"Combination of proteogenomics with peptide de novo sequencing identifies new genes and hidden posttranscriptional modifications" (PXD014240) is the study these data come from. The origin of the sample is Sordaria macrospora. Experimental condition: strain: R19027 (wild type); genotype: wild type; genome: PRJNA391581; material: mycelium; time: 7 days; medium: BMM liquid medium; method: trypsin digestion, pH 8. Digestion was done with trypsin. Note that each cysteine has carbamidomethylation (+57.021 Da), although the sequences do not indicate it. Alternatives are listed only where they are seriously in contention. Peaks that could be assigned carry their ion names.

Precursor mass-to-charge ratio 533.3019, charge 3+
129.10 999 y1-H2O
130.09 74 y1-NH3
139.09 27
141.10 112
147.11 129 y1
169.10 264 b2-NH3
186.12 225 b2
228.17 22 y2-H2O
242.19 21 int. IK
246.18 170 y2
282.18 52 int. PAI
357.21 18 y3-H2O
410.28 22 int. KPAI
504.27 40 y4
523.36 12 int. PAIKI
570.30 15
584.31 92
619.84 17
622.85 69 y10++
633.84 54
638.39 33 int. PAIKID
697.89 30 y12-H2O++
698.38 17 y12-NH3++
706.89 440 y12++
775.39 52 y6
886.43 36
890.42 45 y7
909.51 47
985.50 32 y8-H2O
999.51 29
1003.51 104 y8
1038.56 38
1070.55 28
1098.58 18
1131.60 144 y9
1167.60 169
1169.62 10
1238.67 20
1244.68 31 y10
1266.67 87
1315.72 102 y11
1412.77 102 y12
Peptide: GKPAIKIDRDEEVK
Estimated confidence: 0.99
Other possibilities: -
Modified residues: none
Chemical formula: C69H120N20O23
Intensity explained: 80%
Species: Sordaria macrospora
Measured neutral mass: 1596.884 Da